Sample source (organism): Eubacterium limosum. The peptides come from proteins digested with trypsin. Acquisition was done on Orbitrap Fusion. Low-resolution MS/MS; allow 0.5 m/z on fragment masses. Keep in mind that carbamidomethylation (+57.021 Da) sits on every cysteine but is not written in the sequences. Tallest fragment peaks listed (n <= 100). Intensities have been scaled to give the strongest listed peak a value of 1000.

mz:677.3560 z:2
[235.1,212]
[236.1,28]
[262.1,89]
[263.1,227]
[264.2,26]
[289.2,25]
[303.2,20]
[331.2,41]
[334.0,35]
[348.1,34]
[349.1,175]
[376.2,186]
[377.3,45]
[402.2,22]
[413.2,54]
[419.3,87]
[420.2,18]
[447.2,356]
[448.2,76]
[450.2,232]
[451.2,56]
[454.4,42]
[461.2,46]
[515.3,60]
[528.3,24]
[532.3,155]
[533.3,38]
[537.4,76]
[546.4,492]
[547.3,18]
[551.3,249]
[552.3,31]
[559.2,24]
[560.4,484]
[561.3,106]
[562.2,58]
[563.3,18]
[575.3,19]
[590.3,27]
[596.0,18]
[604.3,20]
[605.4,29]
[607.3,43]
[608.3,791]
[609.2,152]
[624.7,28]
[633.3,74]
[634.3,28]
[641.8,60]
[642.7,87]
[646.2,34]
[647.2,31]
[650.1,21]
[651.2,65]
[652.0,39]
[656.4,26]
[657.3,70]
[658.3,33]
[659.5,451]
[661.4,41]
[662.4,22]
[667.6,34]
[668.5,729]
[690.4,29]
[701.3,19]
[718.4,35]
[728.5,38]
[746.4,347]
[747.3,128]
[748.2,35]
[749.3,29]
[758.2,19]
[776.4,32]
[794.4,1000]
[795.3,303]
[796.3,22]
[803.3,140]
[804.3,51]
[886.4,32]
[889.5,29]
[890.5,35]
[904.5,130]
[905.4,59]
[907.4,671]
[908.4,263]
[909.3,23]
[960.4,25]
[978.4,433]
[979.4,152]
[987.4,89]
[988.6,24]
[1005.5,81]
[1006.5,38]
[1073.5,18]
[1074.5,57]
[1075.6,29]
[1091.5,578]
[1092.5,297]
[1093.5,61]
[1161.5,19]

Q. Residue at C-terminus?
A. R, that is, arginine.

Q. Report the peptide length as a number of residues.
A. It has 13 residues.

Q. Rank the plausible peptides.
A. YVLALDAGTTSSR
Confidence: very high

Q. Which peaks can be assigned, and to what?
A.
794.4	y8
608.3	y6
668.5	prec-H2O(2+)
907.4	y9
1091.5	y11
546.4	y11(2+)
560.4	b5
978.4	y10
447.2	b4
746.4	b7
795.3	y8 iso1
908.4	y9 iso1
551.3	y5
450.2	y4
263.1	b2
235.1	a2
376.2	b3
349.1	y3
532.3	a5
979.4	y10 iso1
609.2	y6 iso1
803.3	b8
904.5	b9
747.3	b7 iso1
561.3	b5 iso1
262.1	y2
987.4	b10-H2O
419.3	a4
1005.5	b10
448.2	b4 iso1
657.3	b6-H2O
905.4	b9 iso1
451.2	y4 iso1
804.3	b8 iso1
377.3	b3 iso1
661.4	y7-H2O
728.5	b7-H2O
1006.5	b10 iso1
718.4	a7
348.1	a3
658.3	b6-H2O iso1
886.4	b9-H2O
776.4	y8-H2O
552.3	y5 iso1
889.5	y9-H2O
590.3	y6-H2O
960.4	y10-H2O
988.6	b10-H2O iso1
662.4	y7-H2O iso1
1161.5	b12-H2O
1073.5	y11-H2O